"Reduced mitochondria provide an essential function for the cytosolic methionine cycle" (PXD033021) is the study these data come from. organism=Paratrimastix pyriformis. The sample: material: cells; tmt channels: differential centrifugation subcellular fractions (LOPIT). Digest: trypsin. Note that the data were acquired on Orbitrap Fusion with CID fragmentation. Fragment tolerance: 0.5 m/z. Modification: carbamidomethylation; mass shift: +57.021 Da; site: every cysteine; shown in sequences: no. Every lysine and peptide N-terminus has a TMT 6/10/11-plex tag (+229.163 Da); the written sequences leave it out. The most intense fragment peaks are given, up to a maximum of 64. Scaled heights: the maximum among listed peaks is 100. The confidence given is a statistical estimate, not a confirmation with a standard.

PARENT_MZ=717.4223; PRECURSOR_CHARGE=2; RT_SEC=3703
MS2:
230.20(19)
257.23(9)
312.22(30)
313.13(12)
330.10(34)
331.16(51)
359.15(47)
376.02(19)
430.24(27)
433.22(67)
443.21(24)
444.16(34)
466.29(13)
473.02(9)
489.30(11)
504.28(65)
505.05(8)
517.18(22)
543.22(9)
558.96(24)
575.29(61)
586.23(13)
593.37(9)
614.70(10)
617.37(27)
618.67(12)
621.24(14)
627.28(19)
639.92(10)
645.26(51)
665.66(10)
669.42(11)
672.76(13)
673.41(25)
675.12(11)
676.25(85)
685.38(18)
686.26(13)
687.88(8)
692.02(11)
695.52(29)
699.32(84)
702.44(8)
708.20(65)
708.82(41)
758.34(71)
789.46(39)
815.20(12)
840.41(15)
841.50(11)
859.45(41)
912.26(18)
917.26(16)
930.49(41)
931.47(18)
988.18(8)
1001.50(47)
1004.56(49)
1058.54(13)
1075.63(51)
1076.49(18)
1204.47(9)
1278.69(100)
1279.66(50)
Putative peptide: EASQLTAAGK
Certainty: 0.99
Elemental formula: C56[13C]8H110N14[15N]2O20; Calculated mass: 1432.8291 Da; Intensity explained: 54%; Backbone bonds with an ion: 9 of 9; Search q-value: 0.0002; Source protein: HECT E3 ubiquitin ligase (PAPYR_1323, A0ABQ8UTH5); Location: 967-976; Protein's organism: Paratrimastix pyriformis; Residues the ladder does not order: none
Ions assigned: 433.22 = y2 +GK, 504.28 = y3 +A, 575.29 = y4 +A, 676.25 = y5 +T, 789.46 = y6 +L, 1004.56 = y8 +SQ, 1075.63 = y9 +A, 359.15 = b1 +E, 430.24 = b2 +A, 517.18 = b3 +S, 645.26 = b4 +Q, 758.34 = b5 +L, 859.45 = b6 +T, 930.49 = b7 +A, 1001.50 = b8 +A, 1058.54 = b9 +G, 627.28 = b4-H2O, 331.16 = a1, 489.30 = a3, 617.37 = a4, 708.20 = parent-H2O++, 931.47 = b7 isotope, 1076.49 = y9 isotope